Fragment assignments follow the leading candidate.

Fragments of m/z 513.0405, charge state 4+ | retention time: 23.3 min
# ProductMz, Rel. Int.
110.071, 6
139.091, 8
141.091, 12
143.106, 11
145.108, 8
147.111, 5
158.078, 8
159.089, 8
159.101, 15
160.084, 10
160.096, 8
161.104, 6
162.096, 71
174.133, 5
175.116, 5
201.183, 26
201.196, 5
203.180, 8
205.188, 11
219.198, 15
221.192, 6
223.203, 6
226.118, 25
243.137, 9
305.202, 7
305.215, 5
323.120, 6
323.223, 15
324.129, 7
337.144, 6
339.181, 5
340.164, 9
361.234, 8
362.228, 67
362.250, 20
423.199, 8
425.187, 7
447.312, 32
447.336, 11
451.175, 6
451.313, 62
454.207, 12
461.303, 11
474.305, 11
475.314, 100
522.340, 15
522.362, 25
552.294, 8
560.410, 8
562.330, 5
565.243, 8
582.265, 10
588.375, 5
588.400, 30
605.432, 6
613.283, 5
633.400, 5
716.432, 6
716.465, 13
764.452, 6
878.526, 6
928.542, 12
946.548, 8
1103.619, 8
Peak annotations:
y_1 +K[iTRAQ8plex] 451.313
y_2 +A 522.362
y_4 +NQ 764.452
y_7 +PQN 1103.619
b_1 +[iTRAQ8plex]-G 362.228
b_2 +L 475.314
b_3 +L 588.400
b_4 +Q 716.465
b_6 +TE 946.548
b_6-H2O 928.542
a_3 560.410
internal PQNNQ 582.265
Plausible peptides:
* [iTRAQ8plex]-GLLQTEPQNNQAK[iTRAQ8plex] [99%]
Mods: an iTRAQ 8-plex tag on the N-terminus and an iTRAQ 8-plex tag on K13
Precursor error: -7.2 ppm
Intensity explained: 39%
Bonds covered: 8 of 12
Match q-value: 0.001
Organism: Felis catus
Precursor neutral mass: 2048.133 Da
Order not fixed by the main ion series: T5-E6, P7-N9, N10-Q11

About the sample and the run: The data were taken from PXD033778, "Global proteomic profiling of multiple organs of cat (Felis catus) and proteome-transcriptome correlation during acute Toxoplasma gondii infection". Sample source (organism): Felis catus. enzyme=trypsin. The measurements were made on TripleTOF 5600.